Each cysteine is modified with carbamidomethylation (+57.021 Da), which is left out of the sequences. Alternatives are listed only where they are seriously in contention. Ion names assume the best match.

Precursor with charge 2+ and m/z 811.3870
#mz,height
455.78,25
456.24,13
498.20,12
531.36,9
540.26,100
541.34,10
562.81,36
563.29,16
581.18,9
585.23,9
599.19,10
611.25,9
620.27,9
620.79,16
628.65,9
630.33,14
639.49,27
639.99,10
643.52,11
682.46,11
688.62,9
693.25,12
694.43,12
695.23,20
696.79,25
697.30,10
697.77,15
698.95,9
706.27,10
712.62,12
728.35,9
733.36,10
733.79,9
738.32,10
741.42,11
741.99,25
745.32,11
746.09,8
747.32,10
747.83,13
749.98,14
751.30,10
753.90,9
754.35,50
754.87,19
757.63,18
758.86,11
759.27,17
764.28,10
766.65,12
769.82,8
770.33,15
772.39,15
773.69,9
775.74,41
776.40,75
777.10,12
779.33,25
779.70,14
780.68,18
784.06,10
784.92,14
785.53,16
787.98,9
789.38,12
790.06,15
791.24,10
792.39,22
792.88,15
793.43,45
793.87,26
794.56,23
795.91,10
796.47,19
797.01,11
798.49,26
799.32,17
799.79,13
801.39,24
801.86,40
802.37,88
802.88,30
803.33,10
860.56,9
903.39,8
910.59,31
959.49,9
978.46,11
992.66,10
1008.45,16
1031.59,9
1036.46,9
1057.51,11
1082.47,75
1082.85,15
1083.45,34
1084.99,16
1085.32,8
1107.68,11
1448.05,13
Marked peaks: 540.26 (y4), 754.35 (y6), 910.59 (y7), 562.81 (y9++), 498.20 (b5), 1082.47 (b10), 802.37 (p-H2O++), 541.34 (y4 M+1)
Proposed peptides: {"VGPEDVDRVDMAYR": 0.99}
Modified residues: none | Elemental formula: C68H108N20O24S | Intensity explained: 22% | Stretches of unproven order: V1-D5, V6-D7, V9-D10, M11-R14

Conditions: The sample was sourced from Arabidopsis thaliana. Conditions of this sample: strain: Col-0; material: seedlings; time: 12 days growth; extract: Strep-Tactin affinity purification of TST-AGO1 complexes. Protease used: trypsin. Acquisition: CID on Orbitrap Fusion. The fragment scans are low resolution (about ±0.5 m/z).